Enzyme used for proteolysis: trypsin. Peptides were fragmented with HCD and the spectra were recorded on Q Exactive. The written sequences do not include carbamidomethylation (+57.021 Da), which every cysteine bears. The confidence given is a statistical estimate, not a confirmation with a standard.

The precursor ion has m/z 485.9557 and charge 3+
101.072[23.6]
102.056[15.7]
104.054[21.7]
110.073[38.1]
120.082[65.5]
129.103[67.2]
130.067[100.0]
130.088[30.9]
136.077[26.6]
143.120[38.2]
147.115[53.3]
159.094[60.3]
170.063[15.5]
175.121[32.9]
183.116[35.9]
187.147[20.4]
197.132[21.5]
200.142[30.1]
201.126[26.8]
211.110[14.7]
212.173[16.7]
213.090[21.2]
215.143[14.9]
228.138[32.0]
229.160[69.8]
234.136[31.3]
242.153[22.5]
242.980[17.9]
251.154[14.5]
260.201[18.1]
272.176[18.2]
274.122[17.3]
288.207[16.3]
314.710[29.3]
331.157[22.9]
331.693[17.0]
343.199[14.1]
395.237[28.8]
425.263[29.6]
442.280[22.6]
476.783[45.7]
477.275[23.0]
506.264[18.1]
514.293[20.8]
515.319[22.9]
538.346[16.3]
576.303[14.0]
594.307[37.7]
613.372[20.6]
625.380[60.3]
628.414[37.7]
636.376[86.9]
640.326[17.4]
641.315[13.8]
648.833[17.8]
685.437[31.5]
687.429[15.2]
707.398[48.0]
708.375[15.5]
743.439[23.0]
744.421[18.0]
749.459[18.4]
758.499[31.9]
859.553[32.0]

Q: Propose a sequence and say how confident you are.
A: IHQTNLILQTFK
Estimated probability: 99%

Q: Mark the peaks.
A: 101.072 Q immonium, 110.073 H immonium, 120.082 F immonium, 129.103 y1-H2O, 130.088 y1-NH3, 147.115 y1, 251.154 b2, 343.199 int LQT, 395.237 y3, 506.264 y4-NH3, 576.303 b5-H2O, 594.307 b5, 636.376 y5, 707.398 b6, 749.459 y6

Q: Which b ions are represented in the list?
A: b2, b5 and b6.